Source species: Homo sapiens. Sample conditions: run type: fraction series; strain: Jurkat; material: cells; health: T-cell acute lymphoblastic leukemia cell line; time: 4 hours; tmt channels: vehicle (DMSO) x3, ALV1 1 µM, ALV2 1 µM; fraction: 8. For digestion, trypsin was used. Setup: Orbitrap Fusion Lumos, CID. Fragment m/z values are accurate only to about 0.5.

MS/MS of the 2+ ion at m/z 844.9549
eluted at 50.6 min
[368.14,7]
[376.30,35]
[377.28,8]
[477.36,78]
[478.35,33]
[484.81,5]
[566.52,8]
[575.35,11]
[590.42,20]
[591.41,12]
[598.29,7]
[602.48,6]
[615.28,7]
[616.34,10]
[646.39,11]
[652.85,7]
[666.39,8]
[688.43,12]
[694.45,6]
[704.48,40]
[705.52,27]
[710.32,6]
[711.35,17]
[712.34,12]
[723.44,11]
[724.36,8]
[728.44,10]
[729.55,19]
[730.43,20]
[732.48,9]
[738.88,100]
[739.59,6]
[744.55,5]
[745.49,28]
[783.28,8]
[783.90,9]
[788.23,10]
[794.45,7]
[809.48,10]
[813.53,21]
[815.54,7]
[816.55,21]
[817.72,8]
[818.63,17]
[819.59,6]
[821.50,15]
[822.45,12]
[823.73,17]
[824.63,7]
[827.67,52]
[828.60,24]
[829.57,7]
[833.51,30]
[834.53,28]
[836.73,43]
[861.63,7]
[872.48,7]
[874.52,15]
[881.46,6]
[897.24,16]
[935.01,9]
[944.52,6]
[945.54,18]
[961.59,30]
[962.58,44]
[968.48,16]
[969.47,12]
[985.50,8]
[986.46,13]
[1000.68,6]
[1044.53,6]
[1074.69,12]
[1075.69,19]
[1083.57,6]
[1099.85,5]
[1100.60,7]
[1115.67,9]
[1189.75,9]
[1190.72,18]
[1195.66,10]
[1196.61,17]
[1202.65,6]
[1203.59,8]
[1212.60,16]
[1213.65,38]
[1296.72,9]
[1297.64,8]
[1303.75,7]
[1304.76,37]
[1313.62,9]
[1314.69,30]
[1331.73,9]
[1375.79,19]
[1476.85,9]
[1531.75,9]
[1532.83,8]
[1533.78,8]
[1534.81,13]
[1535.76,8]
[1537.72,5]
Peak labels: [(376.30, "y1 +K(tmt)"), (477.36, "y2 +T"), (590.42, "y3 +I"), (704.48, "y4 +N"), (833.51, "y5 +E"), (961.59, "y6 +Q"), (1074.69, "y7 +L"), (1189.75, "y8 +D"), (1303.75, "y9 +N"), (738.88, "y11++ +TA"), (788.23, "y12++ +V"), (615.28, "b6"), (728.44, "b7 +L"), (985.50, "b9 +QE"), (1212.60, "b11 +NI"), (1313.62, "b12 +T"), (815.54, "y5-H2O"), (944.52, "y6-NH3"), (368.14, "b4-H2O"), (598.29, "b6-NH3"), (710.32, "b7-H2O"), (711.35, "b7-NH3"), (968.48, "b9-NH3"), (1195.66, "b11-NH3"), (1296.72, "b12-NH3"), (377.28, "y1 13C"), (478.35, "y2 13C"), (969.47, "b9-NH3 13C"), (1297.64, "b12-NH3 13C")]
Putative IDs:
#1 NVTANDLQENITK(tmt) | 99%
Modified residues: a TMT 6/10/11-plex tag on K13 | Molecular formula: C68[13C]4H122N19[15N]O26 | Calculated mass: 1687.8944 Da | Explained intensity: 37% | Bond coverage: 11 of 12 | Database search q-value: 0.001 | Protein match: Rho GTPase-activating protein 19 (ARHGAP19, Q14CB8) | Position in protein: 280-292 | Order not shown by the fragments: T3-A4